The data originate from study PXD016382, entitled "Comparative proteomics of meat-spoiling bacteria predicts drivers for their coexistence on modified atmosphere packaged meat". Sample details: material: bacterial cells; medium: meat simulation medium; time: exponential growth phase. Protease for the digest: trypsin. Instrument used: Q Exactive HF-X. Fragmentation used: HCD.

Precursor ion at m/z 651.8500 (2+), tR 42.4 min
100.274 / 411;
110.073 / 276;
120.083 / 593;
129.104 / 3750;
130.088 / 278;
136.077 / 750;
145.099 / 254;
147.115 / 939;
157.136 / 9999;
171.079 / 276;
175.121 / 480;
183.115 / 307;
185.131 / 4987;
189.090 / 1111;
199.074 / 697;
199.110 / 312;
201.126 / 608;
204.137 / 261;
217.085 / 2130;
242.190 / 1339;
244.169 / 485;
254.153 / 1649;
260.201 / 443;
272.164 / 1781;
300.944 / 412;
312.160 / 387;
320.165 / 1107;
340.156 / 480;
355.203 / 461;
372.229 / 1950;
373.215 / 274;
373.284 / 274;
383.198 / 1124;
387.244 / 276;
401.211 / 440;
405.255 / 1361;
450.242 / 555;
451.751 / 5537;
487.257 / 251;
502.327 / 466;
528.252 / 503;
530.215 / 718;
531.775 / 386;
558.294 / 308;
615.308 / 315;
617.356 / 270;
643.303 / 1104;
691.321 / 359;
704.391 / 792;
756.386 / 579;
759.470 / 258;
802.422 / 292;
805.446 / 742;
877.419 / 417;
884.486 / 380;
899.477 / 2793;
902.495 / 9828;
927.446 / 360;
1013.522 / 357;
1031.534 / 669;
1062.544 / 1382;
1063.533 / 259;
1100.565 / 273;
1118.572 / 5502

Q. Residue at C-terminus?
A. Residue: lysine (K).

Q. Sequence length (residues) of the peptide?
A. It contains 12 residues.

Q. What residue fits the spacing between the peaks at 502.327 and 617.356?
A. The residue matching the gap of 115.029 is aspartate (D), residue mass 115.027.

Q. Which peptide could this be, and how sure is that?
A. AISEPTSDEILK (99%)

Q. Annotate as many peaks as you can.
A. 129.104 (y1-H2O) | 130.088 (y1-NH3) | 147.115 (y1) | 157.136 (a2) | 171.079 (int TS-H2O) | 183.115 (int IS-H2O) | 185.131 (b2) | 189.090 (int TS) | 199.074 (int SE-H2O) | 199.110 (int PT) | 201.126 (int IS) | 217.085 (int SE) | 244.169 (a3) | 254.153 (b3-H2O) | 260.201 (y2) | 272.164 (b3) | 373.215 (a4) | 373.284 (y3) | 383.198 (b4-H2O) | 401.211 (b4) | 451.751 (y8++) | 502.327 (y4) | 530.215 (int PTSDE) | 617.356 (y5) | 643.303 (int PTSDEI) | 704.391 (y6) | 805.446 (y7) | 884.486 (y8-H2O) | 902.495 (y8) | 1013.522 (y9-H2O) | 1031.534 (y9) | 1100.565 (y10-H2O) | 1118.572 (y10)
Probable second peptide in the scan: IKYPMLADPAGK (2+, m/z 652.37): 204.137 (y2) | 242.190 (b2) | 372.229 (y4) | 405.255 (b3) | 487.257 (y5) | 558.294 (y6) | 802.422 (y8) | 899.477 (y9) | 1062.544 (y10)